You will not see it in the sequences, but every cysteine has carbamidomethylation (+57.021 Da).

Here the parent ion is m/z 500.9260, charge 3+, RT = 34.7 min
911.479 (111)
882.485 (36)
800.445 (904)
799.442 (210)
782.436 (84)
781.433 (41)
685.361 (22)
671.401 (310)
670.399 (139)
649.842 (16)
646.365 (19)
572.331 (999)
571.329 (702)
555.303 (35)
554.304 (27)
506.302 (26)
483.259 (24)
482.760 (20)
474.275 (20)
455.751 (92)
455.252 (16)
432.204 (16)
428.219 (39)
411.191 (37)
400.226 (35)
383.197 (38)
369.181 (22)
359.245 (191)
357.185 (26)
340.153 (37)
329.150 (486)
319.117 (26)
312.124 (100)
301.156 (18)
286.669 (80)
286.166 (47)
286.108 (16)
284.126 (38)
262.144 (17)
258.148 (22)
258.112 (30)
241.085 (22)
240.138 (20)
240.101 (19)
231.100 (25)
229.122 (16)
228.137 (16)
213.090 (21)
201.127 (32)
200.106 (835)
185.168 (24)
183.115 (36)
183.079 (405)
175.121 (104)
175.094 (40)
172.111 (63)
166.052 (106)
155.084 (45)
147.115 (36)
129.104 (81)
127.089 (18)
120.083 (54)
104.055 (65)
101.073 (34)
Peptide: MADSTLTFQSGSKK
Estimated confidence: 90%
Mods: none; Elemental formula: C63H105N17O23S; Precursor error: +18.1 ppm; Bond coverage: 6 of 13; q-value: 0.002; Neutral mass: 1499.756 Da; Order taken from the database: D3-L6, F8-Q9, S10-K13
Annotated peaks:
  129.104 y1-H2O
  104.055 imm. M
  120.083 imm. F
  781.433 y7
  175.094 a2
  147.115 y1
  882.485 y8
  101.073 imm. Q
  506.302 y5
  685.361 y13^2
  649.842 y12^2
Probable second peptide in the scan: AQEVPDAIR/2 at m/z 499.77, with y1 175.121, b2 200.106, b3 329.150, y3 359.245, b4 428.219, y4 474.275, y5 571.329, y6 670.399, y7 799.442

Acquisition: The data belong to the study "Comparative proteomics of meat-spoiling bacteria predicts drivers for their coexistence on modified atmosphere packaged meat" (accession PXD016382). Digestion of the proteins employed trypsin. Peptides were fragmented with HCD and the spectra were recorded on Q Exactive HF-X.